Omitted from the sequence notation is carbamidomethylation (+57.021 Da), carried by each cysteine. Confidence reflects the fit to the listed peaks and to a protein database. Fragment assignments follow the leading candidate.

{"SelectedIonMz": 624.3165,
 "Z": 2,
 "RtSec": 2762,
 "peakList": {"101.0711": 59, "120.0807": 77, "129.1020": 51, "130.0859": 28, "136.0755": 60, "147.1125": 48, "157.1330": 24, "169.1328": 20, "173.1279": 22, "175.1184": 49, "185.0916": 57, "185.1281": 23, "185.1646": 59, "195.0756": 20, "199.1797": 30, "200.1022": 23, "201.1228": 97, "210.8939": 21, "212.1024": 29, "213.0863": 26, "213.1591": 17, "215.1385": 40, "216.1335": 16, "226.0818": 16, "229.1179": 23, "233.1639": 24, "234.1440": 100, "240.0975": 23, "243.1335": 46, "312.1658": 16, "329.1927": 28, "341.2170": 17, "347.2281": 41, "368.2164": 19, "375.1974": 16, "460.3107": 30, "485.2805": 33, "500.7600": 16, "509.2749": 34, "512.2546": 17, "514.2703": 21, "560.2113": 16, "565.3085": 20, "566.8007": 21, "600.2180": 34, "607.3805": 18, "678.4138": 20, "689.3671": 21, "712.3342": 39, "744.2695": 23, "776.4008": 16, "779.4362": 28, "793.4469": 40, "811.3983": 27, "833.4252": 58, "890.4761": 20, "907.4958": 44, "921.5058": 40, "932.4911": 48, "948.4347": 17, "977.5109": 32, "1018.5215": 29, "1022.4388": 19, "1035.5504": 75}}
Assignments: 147.1125 y1, 234.1440 y2, 347.2281 y3, 460.3107 y4, 607.3805 y5, 678.4138 y6, 793.4469 y7, 921.5058 y8, 1035.5504 y9, 566.8007 y10^2, 213.0863 b2, 129.1020 y1-H2O, 130.0859 y1-NH3, 216.1335 y2-H2O, 1018.5215 y9-NH3, 509.2749 y9-H2O^2, 195.0756 b2-H2O, 185.0916 a2, 101.0711 imm Q, 120.0807 imm F
Candidate sequences:
#1 DPNQDAFLISK (99%)
Molecular formula: C55H86N14O19
Calculated monoisotopic mass: 1246.6194 Da
Mass error: -0.7 ppm
Matched intensity: 39%
Backbone bonds with an ion: 10 of 10
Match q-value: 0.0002
Stretches of unproven order: none
Likely also present: GSPNCNNPVVGSGFGVPGR [z=3] - 175.1184 y1, 329.1927 y3, 485.2805 y5, 689.3671 y7, 744.2695 b7, 776.4008 y8, 833.4252 y9, 932.4911 y10

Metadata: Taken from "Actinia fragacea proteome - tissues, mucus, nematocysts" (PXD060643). Sample from Actinia fragacea. Sample details: material: nematocysts; extract: SDT buffer protein extract, trypsin digest. Cleavage enzyme: trypsin. MS instrument: Q Exactive HF.